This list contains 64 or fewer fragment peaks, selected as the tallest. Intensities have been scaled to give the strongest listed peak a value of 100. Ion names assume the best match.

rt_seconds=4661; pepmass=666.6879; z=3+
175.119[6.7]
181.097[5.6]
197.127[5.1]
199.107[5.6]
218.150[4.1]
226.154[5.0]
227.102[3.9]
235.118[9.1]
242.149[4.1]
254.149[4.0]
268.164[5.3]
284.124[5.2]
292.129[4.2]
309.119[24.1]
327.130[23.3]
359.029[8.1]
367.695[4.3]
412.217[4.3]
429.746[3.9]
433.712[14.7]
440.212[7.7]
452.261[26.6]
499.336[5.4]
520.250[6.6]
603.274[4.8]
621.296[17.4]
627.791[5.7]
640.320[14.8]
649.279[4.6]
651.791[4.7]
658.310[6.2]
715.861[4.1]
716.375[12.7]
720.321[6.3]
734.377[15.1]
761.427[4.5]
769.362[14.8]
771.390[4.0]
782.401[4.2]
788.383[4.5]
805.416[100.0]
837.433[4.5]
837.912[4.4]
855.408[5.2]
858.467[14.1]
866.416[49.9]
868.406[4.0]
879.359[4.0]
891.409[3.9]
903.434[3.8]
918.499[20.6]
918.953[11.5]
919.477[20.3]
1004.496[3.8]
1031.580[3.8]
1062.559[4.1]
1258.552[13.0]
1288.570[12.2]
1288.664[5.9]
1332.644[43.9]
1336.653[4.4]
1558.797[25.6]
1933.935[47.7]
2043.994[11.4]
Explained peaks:
y2 +AK	218.150
y4 +PH	452.261
y6 +GM	640.320
y7 +E	769.362
y8 +P	866.416
y8++	433.712
b2 +PV	197.127
b4 +EH[+57.0215]	520.250
b5 +T	621.296
b6 +L	734.377
b6++	367.695
b7 +A	805.416
b8 +L	918.499
b9 +I	1031.580
b6-H2O	716.375
int. TP-H2O	181.097
int. TP	199.107
int. PE	227.102
int. PH	235.118
int. PEG	284.124
Best hit: PVEH[+57.0215]TLALITPEGMPHAK (prob. 40%); [+57.0215]-PVEHTLALITPEGMPHAK (prob. 25%); PVE[+57.0215]HTLALITPEGMPHAK (prob. 5%)
Observed mass: 1997.042 Da

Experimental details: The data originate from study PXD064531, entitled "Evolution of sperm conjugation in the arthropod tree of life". Sample details: organism: Cuerna striata; material: spermatostyles (pooled from several males); extract: SDS-PAGE gel slice, in-gel tryptic digest; fraction: gel slice 2. Digested with trypsin. Spectra from Orbitrap Fusion Lumos.